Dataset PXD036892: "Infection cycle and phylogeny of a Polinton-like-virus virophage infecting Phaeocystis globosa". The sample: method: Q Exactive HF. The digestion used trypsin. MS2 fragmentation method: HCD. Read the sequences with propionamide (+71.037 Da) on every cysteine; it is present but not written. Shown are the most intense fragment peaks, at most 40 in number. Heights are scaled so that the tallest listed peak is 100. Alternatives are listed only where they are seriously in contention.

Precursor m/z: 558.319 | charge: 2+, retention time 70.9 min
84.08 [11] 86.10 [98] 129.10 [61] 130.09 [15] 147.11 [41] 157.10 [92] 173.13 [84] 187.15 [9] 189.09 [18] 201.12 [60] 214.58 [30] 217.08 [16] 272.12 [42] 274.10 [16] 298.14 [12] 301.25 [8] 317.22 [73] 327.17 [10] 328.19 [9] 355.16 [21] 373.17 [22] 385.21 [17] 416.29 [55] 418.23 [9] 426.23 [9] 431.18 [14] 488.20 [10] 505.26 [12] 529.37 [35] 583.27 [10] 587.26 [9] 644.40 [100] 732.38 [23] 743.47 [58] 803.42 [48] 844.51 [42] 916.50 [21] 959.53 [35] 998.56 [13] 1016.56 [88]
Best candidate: VGDTVDIVGLK, 99%
Modified residues: none
Formula: C49H86N12O17
Calculated monoisotopic mass: 1114.6234 Da
Bond coverage: 9 of 10
From protein: Elongation factor Tu, chloroplastic (tufA, A0A891ZN32)
Observed mass: 1114.623 Da
Residues the ladder does not order: G9-L10
Fragment matches:
84.08 [11][immonium K-NH3] 86.10 [98][immonium L/I] 129.10 [61][a2] 130.09 [15][y1-NH3] 147.11 [41][y1] 157.10 [92][b2] 173.13 [84][unknown] 187.15 [9][unknown] 189.09 [18][int. DT-CO] 201.12 [60][unknown] 214.58 [30][unknown] 217.08 [16][int. DT] 272.12 [42][b3] 274.10 [16][int. GDT] 298.14 [12][unknown] 301.25 [8][unknown] 317.22 [73][y3] 327.17 [10][unknown] 328.19 [9][int. VDI] 355.16 [21][b4-H2O] 373.17 [22][b4] 385.21 [17][int. DIVG] 416.29 [55][y4] 418.23 [9][unknown] 426.23 [9][unknown] 431.18 [14][int. DTVD] 488.20 [10][unknown] 505.26 [12][unknown] 529.37 [35][y5] 583.27 [10][unknown] 587.26 [9][b6] 644.40 [100][y6] 732.38 [23][unknown] 743.47 [58][y7] 803.42 [48][unknown] 844.51 [42][y8] 916.50 [21][unknown] 959.53 [35][y9] 998.56 [13][y10-H2O] 1016.56 [88][y10]
Probably co-isolated: SLIANLSAAEK, charge 2, m/z 558.82; its peaks: 201.12 is b2 | 418.23 is y4 | 505.26 is y5 | 732.38 is y7 | 803.42 is y8 | 916.50 is y9